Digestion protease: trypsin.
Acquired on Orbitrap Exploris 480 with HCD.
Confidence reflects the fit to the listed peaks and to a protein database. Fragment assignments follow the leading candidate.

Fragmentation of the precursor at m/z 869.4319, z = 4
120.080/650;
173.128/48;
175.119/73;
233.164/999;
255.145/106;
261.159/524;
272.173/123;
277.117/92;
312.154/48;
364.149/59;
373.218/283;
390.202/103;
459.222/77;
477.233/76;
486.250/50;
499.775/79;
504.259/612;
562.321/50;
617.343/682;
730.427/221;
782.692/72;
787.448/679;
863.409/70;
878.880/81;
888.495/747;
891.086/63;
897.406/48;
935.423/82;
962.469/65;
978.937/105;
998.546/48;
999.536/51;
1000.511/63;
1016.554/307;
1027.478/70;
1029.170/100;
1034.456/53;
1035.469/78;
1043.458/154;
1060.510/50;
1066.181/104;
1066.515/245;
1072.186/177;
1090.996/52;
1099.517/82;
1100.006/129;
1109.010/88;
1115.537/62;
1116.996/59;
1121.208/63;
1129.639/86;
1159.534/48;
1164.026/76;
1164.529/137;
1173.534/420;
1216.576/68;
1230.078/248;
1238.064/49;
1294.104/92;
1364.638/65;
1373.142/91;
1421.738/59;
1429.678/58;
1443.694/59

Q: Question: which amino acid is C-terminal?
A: Arginine [R].

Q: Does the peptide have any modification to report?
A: None.

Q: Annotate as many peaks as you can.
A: y1 +R 175.119, y2 +P 272.173, y3 +T 373.218, y4 +M 504.259, y5 +L 617.343, y6 +L 730.427, y7 +G 787.448, y8 +T 888.495, y9 +Q 1016.554, y10 +I 1129.639, y12 +YE 1421.738, y24+++ 962.469, y26+++ +SL 1029.170, y27+++ +E 1072.186, y28+++ +F 1121.208, b2 +LF 261.159, b3 +E 390.202, b4 +S 477.233, b17++ 1027.478, b18++ +Y 1109.010, b19++ +E 1173.534, b19+++ 782.692, b20++ +I 1230.078, b21++ +Q 1294.104, b23++ +TG 1373.142, b24++ +L 1429.678, y2-NH3 255.145, y4-H2O 486.250, y9-H2O 998.546, y9-NH3 999.536, y9-H2O++ 499.775, b4-H2O 459.222, b18-H2O++ 1100.006, b19-H2O++ 1164.529, b23-NH3++ 1364.638, a2 233.164, internal-FE 277.117, internal-FES 364.149, F immonium 120.080

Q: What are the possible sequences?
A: LFESLSSEEQKLWHSHDYEIQTGLLMTPR (confidence 0.99)

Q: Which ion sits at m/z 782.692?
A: m/z 782.692, ion b19+++, the first 19 residues (LFESLSSEEQKLWHSHDYE), charge 3+.

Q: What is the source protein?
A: BnaCnng34690D protein (BnaCnng34690D, A0A078J7H4, Brassica napus), residues 105 to 133 (not unique: other genes encoding it, 1).

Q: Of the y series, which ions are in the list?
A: y1, y2, y3, y4, y5, y6, y7, y8, y9, y10, y12, y24, y26, y27 and y28.

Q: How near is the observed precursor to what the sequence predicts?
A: theoretical_mz=869.4304; error=+1.7 ppm.